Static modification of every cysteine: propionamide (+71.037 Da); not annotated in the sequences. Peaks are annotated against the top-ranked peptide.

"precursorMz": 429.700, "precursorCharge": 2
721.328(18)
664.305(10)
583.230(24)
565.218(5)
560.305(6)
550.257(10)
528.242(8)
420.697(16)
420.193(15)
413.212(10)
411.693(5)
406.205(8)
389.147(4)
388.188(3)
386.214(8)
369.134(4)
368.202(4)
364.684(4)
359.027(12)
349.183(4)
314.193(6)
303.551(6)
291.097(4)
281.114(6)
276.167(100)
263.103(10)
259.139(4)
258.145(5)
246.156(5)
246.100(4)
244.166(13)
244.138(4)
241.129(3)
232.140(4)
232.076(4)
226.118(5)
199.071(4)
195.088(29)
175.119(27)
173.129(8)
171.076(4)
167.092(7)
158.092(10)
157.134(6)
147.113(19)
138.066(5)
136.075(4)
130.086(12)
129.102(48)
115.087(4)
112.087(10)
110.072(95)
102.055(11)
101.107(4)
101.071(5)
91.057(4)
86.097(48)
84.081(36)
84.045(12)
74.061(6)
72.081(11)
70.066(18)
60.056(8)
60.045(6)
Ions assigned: 175.119 is y1 | 276.167 is y2 | 664.305 is y5 | 721.328 is y6 | 195.088 is b2 | 369.134 is b3 | 583.230 is b5 | 158.092 is y1-NH3 | 259.139 is y2-NH3 | 565.218 is b5-H2O | 167.092 is a2 | 420.697 is precursor-H2O++ | 232.076 is internal GC | 389.147 is internal CVD | 72.081 is imm. V | 74.061 is imm. T | 110.072 is imm. H | 112.087 is imm. R-NH3
Candidate peptides:
1. HGCVDTR (confidence 98%)
Mods: only the fixed ones | Chemical formula: C33H55N13O12S | Share of listed intensity explained: 47% | Cleavages seen: 5 of 6 | Source protein: VPS35 endosomal protein-sorting factor-like (VPS35L, A0ABI0NJF3) | Position in protein: 923-929 | Residues the ladder does not order: V4-D5

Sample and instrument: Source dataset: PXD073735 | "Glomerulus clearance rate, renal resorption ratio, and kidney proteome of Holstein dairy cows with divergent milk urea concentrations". The sample was sourced from Bos taurus. Sample conditions: strain: German Holstein; material: kidney cortex and medulla; medium: total mixed ration, 15% crude protein. The proteins underwent trypsin digestion. The mass spectrometer was Q Exactive HF.